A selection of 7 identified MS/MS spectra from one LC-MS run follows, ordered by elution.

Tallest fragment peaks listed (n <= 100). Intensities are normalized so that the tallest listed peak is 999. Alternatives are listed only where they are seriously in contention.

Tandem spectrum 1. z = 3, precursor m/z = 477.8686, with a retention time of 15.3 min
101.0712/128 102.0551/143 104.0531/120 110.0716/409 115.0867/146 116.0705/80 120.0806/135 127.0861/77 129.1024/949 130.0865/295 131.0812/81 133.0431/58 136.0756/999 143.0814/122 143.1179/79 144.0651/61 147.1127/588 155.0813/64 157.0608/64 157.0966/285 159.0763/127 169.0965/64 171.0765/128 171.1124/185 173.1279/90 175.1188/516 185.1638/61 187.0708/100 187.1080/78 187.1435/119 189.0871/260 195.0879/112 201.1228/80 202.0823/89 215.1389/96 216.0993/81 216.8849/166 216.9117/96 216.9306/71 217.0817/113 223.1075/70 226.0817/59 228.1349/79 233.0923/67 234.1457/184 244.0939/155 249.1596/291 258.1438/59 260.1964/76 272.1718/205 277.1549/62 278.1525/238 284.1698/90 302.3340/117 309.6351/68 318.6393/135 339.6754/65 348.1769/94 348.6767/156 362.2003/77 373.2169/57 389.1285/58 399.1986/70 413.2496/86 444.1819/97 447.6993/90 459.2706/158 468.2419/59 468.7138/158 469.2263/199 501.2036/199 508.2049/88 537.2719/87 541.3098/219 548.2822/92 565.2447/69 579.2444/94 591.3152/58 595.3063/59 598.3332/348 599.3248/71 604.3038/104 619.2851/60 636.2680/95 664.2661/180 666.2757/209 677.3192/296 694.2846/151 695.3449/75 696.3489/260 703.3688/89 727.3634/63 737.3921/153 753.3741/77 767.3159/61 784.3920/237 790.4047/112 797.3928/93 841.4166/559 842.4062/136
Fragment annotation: [(136.0756, "Imm-Y"), (129.1024, "y1-H2O"), (147.1127, "y1"), (130.0865, "y1-NH3"), (278.1525, "y2"), (666.2757, "y6"), (501.2036, "b5"), (664.2661, "b6"), (104.0531, "Imm-M"), (444.1819, "b4"), (636.2680, "a6"), (579.2444, "y5"), (508.2049, "y4"), (767.3159, "y7"), (389.1285, "int SADD")]
Peptide: GRDDGYTSADDMK selected as M+1
Confidence in the match: high
Backbone bonds with an ion: 8 of 12 | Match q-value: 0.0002 | Neutral mass: 1430.584 Da (M+1 peak) | Stretches of unproven order: G1-D4

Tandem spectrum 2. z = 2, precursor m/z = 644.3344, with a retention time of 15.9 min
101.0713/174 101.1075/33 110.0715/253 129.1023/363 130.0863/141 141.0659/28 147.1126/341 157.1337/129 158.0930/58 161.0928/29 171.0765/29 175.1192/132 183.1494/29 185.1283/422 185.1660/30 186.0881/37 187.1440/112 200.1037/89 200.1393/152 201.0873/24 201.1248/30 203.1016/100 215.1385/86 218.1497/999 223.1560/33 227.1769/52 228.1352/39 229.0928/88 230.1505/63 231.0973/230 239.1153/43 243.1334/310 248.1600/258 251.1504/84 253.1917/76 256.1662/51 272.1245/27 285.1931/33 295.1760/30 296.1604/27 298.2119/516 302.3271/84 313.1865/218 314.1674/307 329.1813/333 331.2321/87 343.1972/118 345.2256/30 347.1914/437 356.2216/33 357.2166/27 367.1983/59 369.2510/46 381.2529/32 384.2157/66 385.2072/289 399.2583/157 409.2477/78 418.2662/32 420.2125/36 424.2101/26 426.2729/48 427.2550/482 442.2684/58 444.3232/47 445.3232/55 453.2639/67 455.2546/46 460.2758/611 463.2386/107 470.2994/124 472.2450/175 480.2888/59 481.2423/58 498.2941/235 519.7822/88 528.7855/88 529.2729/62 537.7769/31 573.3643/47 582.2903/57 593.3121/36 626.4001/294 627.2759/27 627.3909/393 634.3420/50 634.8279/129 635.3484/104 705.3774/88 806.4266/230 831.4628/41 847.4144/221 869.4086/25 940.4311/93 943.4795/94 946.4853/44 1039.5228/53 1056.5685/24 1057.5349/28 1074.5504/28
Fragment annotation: [(129.1023, "y1-H2O"), (147.1126, "y1"), (248.1600, "y2"), (110.0715, "Imm-H"), (806.4266, "y8"), (231.0973, "b2"), (472.2450, "y9++"), (130.0863, "y1-NH3"), (634.8279, "prec-H2O++"), (635.3484, "y6 isotope"), (203.1016, "a2"), (943.4795, "y9"), (940.4311, "b9"), (519.7822, "y10-H2O++"), (528.7855, "y10++"), (705.3774, "y7"), (230.1505, "y2-H2O"), (481.2423, "b4"), (582.2903, "b5"), (634.3420, "y6"), (593.3121, "y11++"), (101.1075, "Imm-K"), (418.2662, "y4"), (869.4086, "b8"), (1056.5685, "y10")]
Peptide: TELHTASEAVTK selected as M+1
Confidence in the match: high
Backbone bonds with an ion: 10 of 11 | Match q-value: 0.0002 | Protein match: TRAF3-interacting protein 1 N-terminal domain-containing protein (QR46_2198, A0A132NUR4) | Neutral mass: 1286.654 Da (M+1 peak) | Stretches of unproven order: S7-E8

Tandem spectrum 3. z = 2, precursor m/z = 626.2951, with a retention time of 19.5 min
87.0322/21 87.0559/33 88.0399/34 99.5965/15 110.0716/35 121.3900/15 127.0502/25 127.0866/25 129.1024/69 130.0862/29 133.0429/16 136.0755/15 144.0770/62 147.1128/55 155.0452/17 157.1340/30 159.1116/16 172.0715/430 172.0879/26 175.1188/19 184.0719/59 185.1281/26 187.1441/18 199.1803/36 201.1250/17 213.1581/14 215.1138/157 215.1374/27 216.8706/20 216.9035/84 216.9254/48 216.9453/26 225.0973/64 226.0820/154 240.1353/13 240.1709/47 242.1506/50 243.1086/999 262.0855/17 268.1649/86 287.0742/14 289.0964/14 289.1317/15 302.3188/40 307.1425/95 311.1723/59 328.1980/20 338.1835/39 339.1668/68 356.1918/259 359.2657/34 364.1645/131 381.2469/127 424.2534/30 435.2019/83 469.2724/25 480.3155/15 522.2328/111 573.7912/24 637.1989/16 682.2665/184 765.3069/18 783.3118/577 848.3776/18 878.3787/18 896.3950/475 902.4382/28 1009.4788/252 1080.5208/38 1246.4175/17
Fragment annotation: [(243.1086, "b3"), (783.3118, "y7"), (896.3950, "y8"), (172.0715, "b2"), (356.1918, "b4"), (1009.4788, "y9"), (682.2665, "y6"), (215.1138, "a3"), (226.0820, "b3-NH3"), (364.1645, "y3"), (522.2328, "y5"), (307.1425, "y2"), (435.2019, "y4"), (129.1024, "y1-H2O"), (339.1668, "b4-NH3"), (225.0973, "b3-H2O"), (144.0770, "a2"), (147.1128, "y1"), (242.1506, "int GAL"), (338.1835, "b4-H2O"), (1080.5208, "y10"), (87.0559, "a1"), (157.1340, "int AL-CO"), (130.0862, "y1-NH3"), (215.1374, "int IT"), (185.1281, "int AL"), (469.2724, "b5"), (328.1980, "a4"), (765.3069, "y7-H2O"), (878.3787, "y8-H2O"), (187.1441, "int IT-CO"), (262.0855, "int TC[+57.0215]"), (155.0452, "b2-NH3"), (133.0429, "Imm-C(cam)"), (289.1317, "y2-H2O"), (289.0964, "int AGC[+57.0215]")]
Peptide: NGALITC[+57.0215]SAGC[+57.0215]K
Confidence in the match: high
Backbone bonds with an ion: 10 of 11 | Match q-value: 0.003 | Neutral mass: 1250.576 Da | Stretches of unproven order: N1-G2

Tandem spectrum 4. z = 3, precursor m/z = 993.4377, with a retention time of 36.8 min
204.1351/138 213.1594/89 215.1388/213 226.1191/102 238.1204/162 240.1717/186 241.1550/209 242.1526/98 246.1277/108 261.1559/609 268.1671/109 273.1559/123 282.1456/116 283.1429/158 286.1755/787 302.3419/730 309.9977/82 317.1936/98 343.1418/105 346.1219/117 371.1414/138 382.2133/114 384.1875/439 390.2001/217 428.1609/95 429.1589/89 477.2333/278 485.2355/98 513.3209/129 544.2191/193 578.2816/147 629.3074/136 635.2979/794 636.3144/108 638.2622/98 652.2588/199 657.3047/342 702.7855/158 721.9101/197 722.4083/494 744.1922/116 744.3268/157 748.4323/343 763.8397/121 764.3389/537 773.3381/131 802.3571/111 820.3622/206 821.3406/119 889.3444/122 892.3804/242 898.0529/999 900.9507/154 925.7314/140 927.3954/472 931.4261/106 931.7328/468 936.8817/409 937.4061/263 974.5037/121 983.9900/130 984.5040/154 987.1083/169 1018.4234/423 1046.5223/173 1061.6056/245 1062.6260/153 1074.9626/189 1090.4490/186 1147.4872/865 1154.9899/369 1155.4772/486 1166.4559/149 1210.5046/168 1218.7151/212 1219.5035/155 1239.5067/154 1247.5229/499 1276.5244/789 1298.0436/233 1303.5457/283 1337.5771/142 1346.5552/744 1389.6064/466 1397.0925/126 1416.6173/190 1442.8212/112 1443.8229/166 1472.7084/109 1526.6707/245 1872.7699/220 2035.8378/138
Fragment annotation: [(898.0529, "y24+++"), (1147.4872, "y11"), (635.2979, "y7"), (1276.5244, "y12"), (286.1755, "b3"), (1346.5552, "y24++"), (261.1559, "y3"), (764.3389, "y8"), (1247.5229, "y22++"), (927.3954, "y9"), (931.7328, "y25+++"), (1389.6064, "y13"), (384.1875, "int PTGQ"), (1018.4234, "y18++"), (936.8817, "y17++"), (1154.9899, "y20++"), (657.3047, "int PTGQC[+57.0215]I"), (477.2333, "y5"), (1526.6707, "y14"), (1298.0436, "y23++"), (1872.7699, "y17"), (390.2001, "y4"), (215.1388, "int LT"), (544.2191, "int PTGQC[+57.0215]"), (1074.9626, "y19++"), (1090.4490, "y10"), (987.1083, "prec-H2O+++"), (1210.5046, "y21-NH3++"), (578.2816, "y6"), (1337.5771, "y24-H2O++"), (204.1351, "y2"), (2035.8378, "y18"), (1397.0925, "y25++"), (763.8397, "y14++"), (268.1671, "b3-H2O")]
Peptide: ALTPTGQC[+57.0215]IYGC[+57.0215]EHLEGYYEGTSEGGK selected as M+1
Confidence in the match: high
Backbone bonds with an ion: 21 of 26 | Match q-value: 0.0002 | Neutral mass: 2977.291 Da (M+1 peak) | Stretches of unproven order: A1-L2, G6-Q7, G11-E13, G26-K27

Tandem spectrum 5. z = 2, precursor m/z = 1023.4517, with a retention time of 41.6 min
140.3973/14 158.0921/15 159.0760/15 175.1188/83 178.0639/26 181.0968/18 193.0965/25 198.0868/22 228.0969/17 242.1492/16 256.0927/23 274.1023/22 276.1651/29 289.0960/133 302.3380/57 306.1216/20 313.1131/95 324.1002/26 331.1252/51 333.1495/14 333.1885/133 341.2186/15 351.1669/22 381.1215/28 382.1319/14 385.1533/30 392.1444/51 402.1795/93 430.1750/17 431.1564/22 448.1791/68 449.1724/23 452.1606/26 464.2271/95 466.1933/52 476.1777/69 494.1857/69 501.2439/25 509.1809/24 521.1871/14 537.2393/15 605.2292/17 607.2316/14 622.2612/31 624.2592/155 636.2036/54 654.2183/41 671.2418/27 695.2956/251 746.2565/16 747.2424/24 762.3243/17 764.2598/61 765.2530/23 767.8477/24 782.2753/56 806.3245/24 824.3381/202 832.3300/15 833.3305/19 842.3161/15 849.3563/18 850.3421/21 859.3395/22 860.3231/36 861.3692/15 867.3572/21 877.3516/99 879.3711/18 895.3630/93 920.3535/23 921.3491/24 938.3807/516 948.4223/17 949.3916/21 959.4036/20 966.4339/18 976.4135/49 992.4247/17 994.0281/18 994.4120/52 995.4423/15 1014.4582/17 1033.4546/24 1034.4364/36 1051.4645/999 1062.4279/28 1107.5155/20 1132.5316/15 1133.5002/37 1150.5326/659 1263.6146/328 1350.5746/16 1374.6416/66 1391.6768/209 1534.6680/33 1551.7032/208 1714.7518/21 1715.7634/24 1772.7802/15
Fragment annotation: [(1051.4645, "y9"), (1150.5326, "y10"), (938.3807, "y8"), (1263.6146, "y11"), (695.2956, "y6"), (1391.6768, "y12"), (1551.7032, "y13"), (824.3381, "y7"), (624.2592, "y5"), (289.0960, "int C[+57.0215]Q"), (333.1885, "y3"), (877.3516, "b8-H2O"), (464.2271, "y4"), (313.1131, "b4-H2O"), (402.1795, "int C[+57.0215]QL"), (895.3630, "b8"), (175.1188, "y1"), (494.1857, "b5"), (476.1777, "b5-H2O"), (1374.6416, "y12-NH3"), (764.2598, "b7-H2O"), (782.2753, "b7"), (636.2036, "b6-H2O"), (466.1933, "a5"), (331.1252, "b4"), (976.4135, "b9-H2O"), (654.2183, "b6"), (1133.5002, "y10-NH3"), (1034.4364, "y9-NH3"), (1534.6680, "y13-NH3"), (276.1651, "y2"), (381.1215, "int GYC[+57.0215]"), (324.1002, "int YC[+57.0215]"), (452.1606, "int YC[+57.0215]Q"), (921.3491, "y8-NH3"), (767.8477, "y13-NH3++"), (509.1809, "int GYC[+57.0215]Q"), (1033.4546, "y9-H2O"), (1715.7634, "y14 isotope"), (806.3245, "y7-H2O"), (765.2530, "b7-NH3"), (256.0927, "b3-H2O"), (274.1023, "b3"), (1714.7518, "y14"), (1107.5155, "b10"), (242.1492, "int QL"), (341.2186, "int QLV"), (159.0760, "int GT"), (1132.5316, "y10-H2O"), (158.0921, "y1-NH3"), (607.2316, "y5-NH3")]
Peptide: DGTGYC[+57.0215]QLVLNEAC[+57.0215]MGTR selected as M+1
Confidence in the match: high
Backbone bonds with an ion: 15 of 17 | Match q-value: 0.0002 | Neutral mass: 2044.889 Da (M+1 peak) | Stretches of unproven order: D1-T3

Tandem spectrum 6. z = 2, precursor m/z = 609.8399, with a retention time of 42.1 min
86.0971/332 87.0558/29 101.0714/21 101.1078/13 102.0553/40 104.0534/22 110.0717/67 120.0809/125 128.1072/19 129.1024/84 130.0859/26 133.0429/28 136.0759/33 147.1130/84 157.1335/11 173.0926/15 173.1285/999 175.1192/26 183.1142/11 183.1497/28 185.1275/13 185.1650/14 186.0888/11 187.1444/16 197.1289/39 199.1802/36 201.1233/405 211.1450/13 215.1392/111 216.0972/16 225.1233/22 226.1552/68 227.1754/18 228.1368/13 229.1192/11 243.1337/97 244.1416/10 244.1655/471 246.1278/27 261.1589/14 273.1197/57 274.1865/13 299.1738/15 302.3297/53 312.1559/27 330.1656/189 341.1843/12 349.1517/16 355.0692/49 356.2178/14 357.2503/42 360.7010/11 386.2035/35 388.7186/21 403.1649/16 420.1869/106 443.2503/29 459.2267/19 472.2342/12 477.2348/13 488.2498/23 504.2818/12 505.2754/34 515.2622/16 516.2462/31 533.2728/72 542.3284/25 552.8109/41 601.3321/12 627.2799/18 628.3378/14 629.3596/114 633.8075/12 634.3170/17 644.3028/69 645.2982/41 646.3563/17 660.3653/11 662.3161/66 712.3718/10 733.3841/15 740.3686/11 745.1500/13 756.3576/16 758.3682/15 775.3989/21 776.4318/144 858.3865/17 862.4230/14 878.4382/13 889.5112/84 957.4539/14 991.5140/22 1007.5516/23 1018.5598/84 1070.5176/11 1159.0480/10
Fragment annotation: [(173.1285, "a2"), (244.1655, "y2"), (201.1233, "b2"), (86.0971, "Imm-L/I"), (330.1656, "b3"), (776.4318, "y7"), (120.0809, "Imm-F"), (629.3596, "y6"), (215.1392, "int IE-CO"), (420.1869, "int FSNA"), (243.1337, "int IE"), (1018.5598, "y9"), (129.1024, "y1-H2O"), (889.5112, "y8"), (147.1130, "y1"), (226.1552, "y2-H2O"), (273.1197, "int SNA"), (357.2503, "y3"), (102.0553, "Imm-E"), (386.2035, "int SNAI"), (87.0558, "Imm-N"), (443.2503, "b4"), (183.1497, "int IP-CO"), (312.1559, "b3-H2O"), (130.0859, "y1-NH3"), (542.3284, "y5"), (225.1233, "int IE-H2O"), (388.7186, "y7++"), (349.1517, "int FSN"), (299.1738, "int NAI"), (356.2178, "int IEL"), (862.4230, "b8"), (261.1589, "int LF"), (211.1450, "int IP"), (101.1078, "Imm-K"), (477.2348, "int ELFS"), (185.1275, "int AI"), (601.3321, "prec-NH3++"), (183.1142, "b2-H2O"), (157.1335, "int AI-CO"), (186.0888, "int NA")]
Peptide: SIELFSNAIPK
Confidence in the match: high
Backbone bonds with an ion: 8 of 10 | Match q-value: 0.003 | Protein match: pyruvate dehydrogenase (NADP(+)) (QR46_1528, A0A132NWP1) | Neutral mass: 1217.665 Da | Stretches of unproven order: S1-I2, N7-A8

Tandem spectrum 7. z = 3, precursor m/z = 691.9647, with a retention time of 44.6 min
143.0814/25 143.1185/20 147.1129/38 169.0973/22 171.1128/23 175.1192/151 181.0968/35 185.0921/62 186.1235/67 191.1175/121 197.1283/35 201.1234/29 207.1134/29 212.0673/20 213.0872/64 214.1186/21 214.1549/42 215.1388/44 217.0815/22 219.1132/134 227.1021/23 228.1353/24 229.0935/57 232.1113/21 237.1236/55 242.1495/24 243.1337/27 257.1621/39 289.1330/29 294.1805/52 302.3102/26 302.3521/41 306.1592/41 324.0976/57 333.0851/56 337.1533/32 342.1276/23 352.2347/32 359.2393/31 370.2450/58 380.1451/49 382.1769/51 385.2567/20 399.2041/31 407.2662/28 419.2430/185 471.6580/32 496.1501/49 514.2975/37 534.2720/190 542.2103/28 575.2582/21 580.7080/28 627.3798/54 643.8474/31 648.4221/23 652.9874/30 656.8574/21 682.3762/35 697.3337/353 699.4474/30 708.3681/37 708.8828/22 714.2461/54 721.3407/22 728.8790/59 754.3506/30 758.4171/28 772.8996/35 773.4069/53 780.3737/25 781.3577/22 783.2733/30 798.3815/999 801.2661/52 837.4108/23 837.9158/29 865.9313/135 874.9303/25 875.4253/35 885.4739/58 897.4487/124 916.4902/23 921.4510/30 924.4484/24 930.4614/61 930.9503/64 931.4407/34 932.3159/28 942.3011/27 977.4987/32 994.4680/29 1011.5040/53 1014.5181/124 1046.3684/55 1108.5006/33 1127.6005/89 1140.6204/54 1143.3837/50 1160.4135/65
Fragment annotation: [(798.3815, "y6"), (697.3337, "y5"), (534.2720, "y4"), (419.2430, "y3"), (175.1192, "y1"), (219.1132, "b2"), (897.4487, "y7"), (191.1175, "a2"), (186.1235, "int NV-CO"), (229.0935, "int NN"), (333.0851, "int C[+57.0215]GD"), (1011.5040, "y8"), (382.1769, "b3"), (496.1501, "int YC[+57.0215]GD"), (380.1451, "int TYD"), (306.1592, "y2"), (1108.5006, "y9-NH3"), (783.2733, "b7-H2O"), (201.1234, "int VT"), (289.1330, "y2-NH3"), (994.4680, "y8-NH3"), (542.2103, "b4"), (780.3737, "y6-H2O"), (781.3577, "y6-NH3"), (214.1186, "int NV")]
Peptide: FAYC[+57.0215]GDSM[+15.9949]NNVTYDLMR selected as M+1
Confidence in the match: fairly high
Backbone bonds with an ion: 11 of 16 | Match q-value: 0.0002 | Protein match: ornithine carbamoyltransferase (QR46_4600, A0A132NMX2) | Neutral mass: 2072.872 Da (M+1 peak) | Stretches of unproven order: F1-A2, G5-N9

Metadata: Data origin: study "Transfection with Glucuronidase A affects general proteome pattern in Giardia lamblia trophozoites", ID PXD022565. Biological source: Giardia duodenalis assemblage B. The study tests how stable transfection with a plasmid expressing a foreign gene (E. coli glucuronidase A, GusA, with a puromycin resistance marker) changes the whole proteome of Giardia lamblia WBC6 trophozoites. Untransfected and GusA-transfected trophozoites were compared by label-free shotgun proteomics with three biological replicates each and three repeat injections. Conditions of this sample: strain: WBC6; material: trophozoites; genotype: wild type (untransfected); medium: modified TYI-S-33. Digested with trypsin. Precursors were fragmented using HCD; instrument: Q Exactive HF.